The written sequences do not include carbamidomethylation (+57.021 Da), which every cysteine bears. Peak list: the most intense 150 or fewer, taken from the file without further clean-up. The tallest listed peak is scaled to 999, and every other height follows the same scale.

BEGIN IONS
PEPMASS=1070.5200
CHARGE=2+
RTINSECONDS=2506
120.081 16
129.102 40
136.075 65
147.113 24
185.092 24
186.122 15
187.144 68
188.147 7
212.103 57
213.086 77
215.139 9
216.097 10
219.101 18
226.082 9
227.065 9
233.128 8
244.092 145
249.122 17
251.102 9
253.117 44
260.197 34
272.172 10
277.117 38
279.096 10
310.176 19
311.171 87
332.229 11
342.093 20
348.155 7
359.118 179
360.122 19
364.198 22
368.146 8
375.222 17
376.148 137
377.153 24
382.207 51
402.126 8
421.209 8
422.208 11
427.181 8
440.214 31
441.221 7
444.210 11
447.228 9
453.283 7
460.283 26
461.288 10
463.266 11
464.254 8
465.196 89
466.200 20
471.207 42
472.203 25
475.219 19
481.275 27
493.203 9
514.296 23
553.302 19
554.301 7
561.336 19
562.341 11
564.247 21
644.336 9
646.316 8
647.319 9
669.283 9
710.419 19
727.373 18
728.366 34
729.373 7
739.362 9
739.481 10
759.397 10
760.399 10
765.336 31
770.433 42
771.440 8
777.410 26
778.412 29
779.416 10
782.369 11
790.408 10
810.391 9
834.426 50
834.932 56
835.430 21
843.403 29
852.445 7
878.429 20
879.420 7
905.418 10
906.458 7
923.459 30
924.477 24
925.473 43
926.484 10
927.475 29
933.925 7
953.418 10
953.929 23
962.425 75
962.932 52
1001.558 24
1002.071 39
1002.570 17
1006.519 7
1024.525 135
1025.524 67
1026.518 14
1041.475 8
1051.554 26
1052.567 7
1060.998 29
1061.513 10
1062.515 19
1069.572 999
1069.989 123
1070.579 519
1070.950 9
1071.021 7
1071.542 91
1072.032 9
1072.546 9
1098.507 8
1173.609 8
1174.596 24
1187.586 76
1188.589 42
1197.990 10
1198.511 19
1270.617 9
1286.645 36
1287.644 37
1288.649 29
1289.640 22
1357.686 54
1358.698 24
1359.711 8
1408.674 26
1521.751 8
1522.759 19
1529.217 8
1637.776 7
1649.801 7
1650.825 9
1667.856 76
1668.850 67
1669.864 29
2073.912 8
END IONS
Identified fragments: [(129.102, "y1-18"), (136.075, "imm. Y"), (147.113, "y1"), (216.097, "a2"), (226.082, "b2-18"), (227.065, "b2-17"), (244.092, "b2"), (260.197, "y2"), (311.171, "internal PNV"), (342.093, "b3-17"), (359.118, "b3"), (360.122, "b3+i"), (375.222, "y3"), (382.207, "internal PNVA"), (440.214, "internal DIPN"), (441.221, "internal DIPN+i"), (444.210, "a4"), (472.203, "b4"), (481.275, "internal PNVAV"), (644.336, "internal PNVAVY"), (765.336, "b7-17"), (782.369, "b7"), (790.408, "y7"), (834.426, "y15^2"), (834.932, "y15^2+i"), (835.430, "y15^2+2i"), (927.475, "y8"), (1006.519, "y9-18"), (1024.525, "y9"), (1025.524, "y9+i"), (1061.513, "p-17^2"), (1098.507, "b10-17"), (1187.586, "y10"), (1188.589, "y10+i"), (1286.645, "y11"), (1287.644, "y11+i"), (1288.649, "y11+2i"), (1357.686, "y12"), (1358.698, "y12+i"), (1359.711, "y12+2i"), (1650.825, "y15-17"), (1667.856, "y15"), (1668.850, "y15+i"), (1669.864, "y15+2i")]
Leading candidate: NEDIPNVAVYPHNGMIDLK isolated at M+1 90%
Modifications: none | Chemical formula: C94H147N25O30S | Calculated mass: 2138.0466 Da | Share of listed intensity explained: 32% | Cleavages seen: 12 of 18 | Protein's organism: Homo sapiens | Neutral mass: 2139.025 Da (M+1 peak)

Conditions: Species sampled: Homo sapiens. The peptides come from proteins digested with trypsin. Fragmentation by HCD.